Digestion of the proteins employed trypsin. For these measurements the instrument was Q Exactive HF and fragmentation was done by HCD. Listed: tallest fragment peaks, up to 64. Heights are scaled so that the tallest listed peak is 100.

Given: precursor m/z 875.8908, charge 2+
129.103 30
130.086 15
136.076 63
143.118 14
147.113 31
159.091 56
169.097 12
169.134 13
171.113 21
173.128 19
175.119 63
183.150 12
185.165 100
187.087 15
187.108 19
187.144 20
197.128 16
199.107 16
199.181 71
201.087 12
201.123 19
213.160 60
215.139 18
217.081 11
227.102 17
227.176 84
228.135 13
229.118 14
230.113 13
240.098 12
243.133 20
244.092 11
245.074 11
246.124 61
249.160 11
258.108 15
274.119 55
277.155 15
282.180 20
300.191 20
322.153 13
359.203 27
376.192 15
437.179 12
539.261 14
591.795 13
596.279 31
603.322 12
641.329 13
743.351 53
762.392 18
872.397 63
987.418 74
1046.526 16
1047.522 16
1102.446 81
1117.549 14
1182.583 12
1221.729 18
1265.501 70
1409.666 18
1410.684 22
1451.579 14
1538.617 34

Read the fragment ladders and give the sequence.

At charge 2+, a precursor m/z of 875.8908 gives a neutral mass of 1749.767 Da.

Beginning at water plus a proton (19.018), read the y ions from the C-terminus:
y1 175.119: +156.101 = R
y3 376.192: +201.073 = maybe N + S; order not shown
y4 539.261: +163.069 = Y
y5 596.279: +57.018 = G
y6 743.351: +147.072 = F
y7 872.397: +129.046 = E
y8 987.418: +115.021 = tentatively D
y9 1102.446: +115.028 = D
y10 1265.501: +163.055 = Y
y11 1451.579: +186.078 = W
y12 1538.617: +87.038 = S
Spacing between the final y ion and MH+: 212.16 = maybe L/I + V; order not shown

b series, read from the N-terminus, beginning at a proton (1.007):
b2 213.160: +212.153 = maybe L/I + V; order not shown
b3 300.191: +87.031 = S

Partial sequence: [212.153 Da]SWYD[115.021 Da]EFGY[201.073 Da]R.

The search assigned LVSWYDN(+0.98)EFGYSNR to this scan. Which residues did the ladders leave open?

The gap of 212.153 is LV, calculated 212.152.
The gap of 115.021 is N(+0.98), calculated 115.027.
The gap of 201.073 is SN, calculated 201.075.
Peptide mass: 1749.763 Da (calculated).

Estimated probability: 99%
Interpreted peaks: immonium Y at 136.08 | immonium W at 159.09 | int. VS-H2O at 169.10 | y1 at 175.12 | a2 at 185.17 | int. VS at 187.11 | b2 at 213.16 | int. SW-CO at 246.12 | int. SW at 274.12 | b3-H2O at 282.18 | b3 at 300.19 | y3 at 376.19 | int. SWY at 437.18 | y4 at 539.26 | y5 at 596.28 | y6 at 743.35 | y7 at 872.40 | y8 at 987.42 | y9 at 1102.45 | y10 at 1265.50 | y11 at 1451.58 | y12 at 1538.62